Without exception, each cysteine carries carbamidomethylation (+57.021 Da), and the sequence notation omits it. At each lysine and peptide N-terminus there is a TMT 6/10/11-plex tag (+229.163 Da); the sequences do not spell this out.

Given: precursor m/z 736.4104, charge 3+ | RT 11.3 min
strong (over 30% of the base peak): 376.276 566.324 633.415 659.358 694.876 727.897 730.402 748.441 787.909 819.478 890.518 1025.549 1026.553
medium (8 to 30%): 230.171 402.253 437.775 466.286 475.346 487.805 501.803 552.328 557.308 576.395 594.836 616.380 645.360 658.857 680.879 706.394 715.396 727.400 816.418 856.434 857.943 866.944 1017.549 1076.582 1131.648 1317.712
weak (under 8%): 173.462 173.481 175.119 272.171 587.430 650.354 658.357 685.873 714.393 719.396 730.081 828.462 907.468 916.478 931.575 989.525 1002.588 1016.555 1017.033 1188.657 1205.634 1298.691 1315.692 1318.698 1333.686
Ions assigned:
376.276 y1
475.346 y2
576.395 y3
633.415 y4
748.441 y5
819.478 y6
890.518 y7
1076.582 y9
1205.634 y10
1333.686 y12
587.430 b1
402.253 b3 2+
437.775 b4 2+
466.286 b5 2+
501.803 b6 2+
1131.648 b7
566.324 b7 2+
1188.657 b8
594.836 b8 2+
1317.712 b9
659.358 b9 2+
694.876 b10 2+
730.402 b11 2+
787.909 b12 2+
816.418 b13 2+
866.944 b14 2+
916.478 b15 2+
650.354 b9-H2O 2+
685.873 b10-H2O 2+
857.943 b14-H2O 2+
907.468 b15-H2O 2+
230.171 whole tag
Interpretation: KSEAGAEGEAADGTVK, 0.99
Formula: C85[13C]12H162N21[15N]3O33; Monoisotopic mass: 2206.2050 Da; Matched intensity: 69%; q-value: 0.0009; Protein: Uncharacterized protein (CHLRE_06g299100v5, A0A2K3DR00); Protein positions: 470-485; Organism: Chlamydomonas reinhardtii; Precursor neutral mass: 2206.209 Da; Order not shown by the fragments: S2-E3

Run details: Organism of origin: Chlamydomonas reinhardtii. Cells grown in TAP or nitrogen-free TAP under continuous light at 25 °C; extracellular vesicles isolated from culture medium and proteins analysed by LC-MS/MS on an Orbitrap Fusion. Sample details: material: extracellular vesicles from culture medium. Proteolysis was carried out with trypsin. For these measurements the instrument was Orbitrap Fusion and fragmentation was done by HCD.